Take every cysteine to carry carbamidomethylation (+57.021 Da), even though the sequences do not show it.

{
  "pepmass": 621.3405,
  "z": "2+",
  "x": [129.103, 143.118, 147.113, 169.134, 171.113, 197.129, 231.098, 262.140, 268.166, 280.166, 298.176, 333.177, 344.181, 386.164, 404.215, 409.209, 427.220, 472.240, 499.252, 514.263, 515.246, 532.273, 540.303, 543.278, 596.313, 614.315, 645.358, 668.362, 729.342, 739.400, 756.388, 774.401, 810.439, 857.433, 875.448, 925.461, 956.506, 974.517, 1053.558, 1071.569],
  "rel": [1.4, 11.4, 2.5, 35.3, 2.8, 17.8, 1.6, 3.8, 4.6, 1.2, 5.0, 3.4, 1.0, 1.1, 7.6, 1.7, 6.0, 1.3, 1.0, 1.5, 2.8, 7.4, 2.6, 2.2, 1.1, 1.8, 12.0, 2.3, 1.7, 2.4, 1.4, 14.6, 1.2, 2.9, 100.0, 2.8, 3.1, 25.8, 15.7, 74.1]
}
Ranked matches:
1. GLPVTEIQAADK - confident
Monoisotopic mass: 1240.6663 Da | Mass error: +0.1 ppm | Matched intensity: 96% | Bonds covered: 10 of 11 | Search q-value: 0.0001 | Protein match: Xaa-Pro aminopeptidase ApepP isoform X1 (LOC113508972, A0A7E5X445) | Species: Trichoplusia ni | Precursor neutral mass: 1240.666 Da
Fragment assignments: y1-H2O (129.103) | a2 (143.118) | y1 (147.113) | PV-CO internal (169.134) | b2 (171.113) | PV internal (197.129) | TE internal (231.098) | y2 (262.140) | b3 (268.166) | PVT-H2O internal (280.166) | PVT internal (298.176) | y3 (333.177) | TEI internal (344.181) | y4 (404.215) | PVTE internal (427.220) | TEIQ internal (472.240) | y5-H2O (514.263) | y5-NH3 (515.246) | y5 (532.273) | PVTEI internal (540.303) | y6 (645.358) | PVTEIQ internal (668.362) | y7-H2O (756.388) | y7 (774.401) | y8-H2O (857.433) | y8 (875.448) | y9-H2O (956.506) | y9 (974.517) | y10-H2O (1053.558) | y10 (1071.569)

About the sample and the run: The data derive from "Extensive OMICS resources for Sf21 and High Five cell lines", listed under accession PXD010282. Species listed for the study: Spodoptera frugiperda and Trichoplusia ni. Digest: trypsin. These are deconvoluted peaks, so an ion of higher charge, the precursor included, can appear at its 1+ m/z.